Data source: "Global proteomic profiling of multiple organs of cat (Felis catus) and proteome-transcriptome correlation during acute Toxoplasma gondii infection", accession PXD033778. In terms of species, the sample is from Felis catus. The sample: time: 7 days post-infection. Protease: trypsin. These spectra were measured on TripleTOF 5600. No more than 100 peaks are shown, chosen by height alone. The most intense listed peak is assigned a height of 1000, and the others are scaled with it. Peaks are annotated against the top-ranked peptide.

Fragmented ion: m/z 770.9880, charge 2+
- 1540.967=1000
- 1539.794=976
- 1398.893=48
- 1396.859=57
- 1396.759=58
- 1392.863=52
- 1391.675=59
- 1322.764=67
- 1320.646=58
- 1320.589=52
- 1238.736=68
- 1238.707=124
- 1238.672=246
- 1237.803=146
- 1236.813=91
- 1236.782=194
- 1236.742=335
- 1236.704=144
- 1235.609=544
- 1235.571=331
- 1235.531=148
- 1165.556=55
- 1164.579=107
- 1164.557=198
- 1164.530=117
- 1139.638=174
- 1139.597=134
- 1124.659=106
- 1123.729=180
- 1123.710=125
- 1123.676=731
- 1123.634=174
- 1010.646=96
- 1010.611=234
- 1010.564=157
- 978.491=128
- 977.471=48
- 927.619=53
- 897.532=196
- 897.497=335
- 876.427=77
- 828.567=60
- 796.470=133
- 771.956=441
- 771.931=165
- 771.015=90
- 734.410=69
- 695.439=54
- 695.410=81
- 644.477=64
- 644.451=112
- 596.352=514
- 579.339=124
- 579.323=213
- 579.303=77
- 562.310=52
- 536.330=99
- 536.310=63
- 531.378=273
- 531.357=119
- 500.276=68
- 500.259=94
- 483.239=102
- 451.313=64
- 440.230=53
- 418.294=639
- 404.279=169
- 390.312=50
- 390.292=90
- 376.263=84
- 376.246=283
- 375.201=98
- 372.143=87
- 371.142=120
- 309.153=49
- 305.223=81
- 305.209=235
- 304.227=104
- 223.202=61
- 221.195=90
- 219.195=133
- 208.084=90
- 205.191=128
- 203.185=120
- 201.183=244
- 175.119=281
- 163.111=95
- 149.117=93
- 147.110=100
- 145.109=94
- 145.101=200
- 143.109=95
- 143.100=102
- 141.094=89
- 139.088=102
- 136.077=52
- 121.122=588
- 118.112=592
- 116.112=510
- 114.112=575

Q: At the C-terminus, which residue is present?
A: That is arginine (R).

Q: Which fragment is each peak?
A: reporter 114.112, reporter 116.112, reporter 118.112, reporter 121.122, y1 175.119, b1 418.294, b2 531.378, y5-NH3 579.323, y5 596.352, b3 644.477, y6 695.410, y7 796.470, b5-H2O 828.567, y8 897.532, b6-H2O 927.619, y9 1010.611, y10 1123.676, b9-NH3 1236.742

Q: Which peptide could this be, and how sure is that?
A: [iTRAQ8plex]-ILITTVPPNLR, 99%

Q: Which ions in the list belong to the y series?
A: y1, y5, y6, y7, y8, y9 and y10.

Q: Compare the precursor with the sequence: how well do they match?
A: Referenced to the computed m/z of 770.9900, the error is -2.6 ppm.